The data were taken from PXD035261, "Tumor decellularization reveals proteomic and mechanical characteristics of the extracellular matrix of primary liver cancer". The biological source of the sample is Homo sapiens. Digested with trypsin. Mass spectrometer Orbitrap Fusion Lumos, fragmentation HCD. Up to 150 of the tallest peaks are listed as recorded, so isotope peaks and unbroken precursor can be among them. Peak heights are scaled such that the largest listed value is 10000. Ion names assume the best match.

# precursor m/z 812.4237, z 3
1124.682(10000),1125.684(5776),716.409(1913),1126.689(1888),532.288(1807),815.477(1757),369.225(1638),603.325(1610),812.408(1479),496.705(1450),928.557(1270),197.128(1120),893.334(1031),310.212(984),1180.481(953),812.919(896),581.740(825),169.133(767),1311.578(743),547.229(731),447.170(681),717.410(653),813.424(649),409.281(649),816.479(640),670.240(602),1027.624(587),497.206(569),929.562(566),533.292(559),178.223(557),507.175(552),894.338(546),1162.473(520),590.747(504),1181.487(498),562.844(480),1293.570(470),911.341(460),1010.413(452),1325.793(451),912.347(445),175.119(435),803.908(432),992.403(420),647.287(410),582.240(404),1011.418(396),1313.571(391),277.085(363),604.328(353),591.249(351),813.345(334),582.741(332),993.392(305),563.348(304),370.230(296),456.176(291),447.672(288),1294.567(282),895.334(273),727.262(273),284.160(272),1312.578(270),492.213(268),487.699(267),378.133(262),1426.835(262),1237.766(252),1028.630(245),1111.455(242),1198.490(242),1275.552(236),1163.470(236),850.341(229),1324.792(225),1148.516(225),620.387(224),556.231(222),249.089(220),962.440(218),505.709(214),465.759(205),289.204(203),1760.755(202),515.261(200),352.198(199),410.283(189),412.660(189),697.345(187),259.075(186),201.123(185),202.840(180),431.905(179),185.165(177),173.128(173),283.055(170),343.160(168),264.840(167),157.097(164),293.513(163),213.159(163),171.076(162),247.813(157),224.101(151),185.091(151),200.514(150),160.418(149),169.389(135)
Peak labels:
y1	175.12
y3	369.23
y4	532.29
y5	603.33
y6	716.41
y7	815.48
y8	928.56
y9	1027.62
y10	1124.68
y10++	562.84
y11	1237.77
y12	1324.79
b2	277.09
b3	378.13
b4	507.18
b5	670.24
b6	727.26
b8	911.34
b9	1010.41
b10	1111.46
b11	1198.49
b12	1311.58
y3-NH3	352.20
y4-NH3	515.26
b2-H2O	259.08
b8-H2O	893.33
b9-H2O	992.40
b11-H2O	1180.48
b12-H2O	1293.57
a2	249.09
PS-CO internal	157.10
PV-CO internal	169.13
VT-CO internal	173.13
PS internal	185.09
VI-CO internal	185.17
PV internal	197.13
VT internal	201.12
VI internal	213.16
PSV internal	284.16
IPV internal	310.21
PVIV internal	409.28
y3 isotope	370.23
PVIV internal isotope	410.28
y4 isotope	533.29
y10++ isotope	563.35
y5 isotope	604.33
y6 isotope	717.41
y7 isotope	816.48
b8-H2O isotope	894.34
b8-H2O 2nd isotope	895.33
b8 isotope	912.35
y8 isotope	929.56
b9 isotope	1011.42
y9 isotope	1028.63
y10 isotope	1125.68
y10 2nd isotope	1126.69
b11-H2O isotope	1181.49
b12-H2O isotope	1294.57
b12 isotope	1312.58
b12 2nd isotope	1313.57
Top candidate: M(ox)ETEYGPSVTSIPVIVIAYPPR
Confidence: 0.99
Lower-ranked matches: -
PTMs: oxidation on M1
Theoretical neutral mass: 2434.2454 Da
Explained intensity: 73%
Backbone bonds with an ion: 18 of 21
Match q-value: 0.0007
Species: Homo sapiens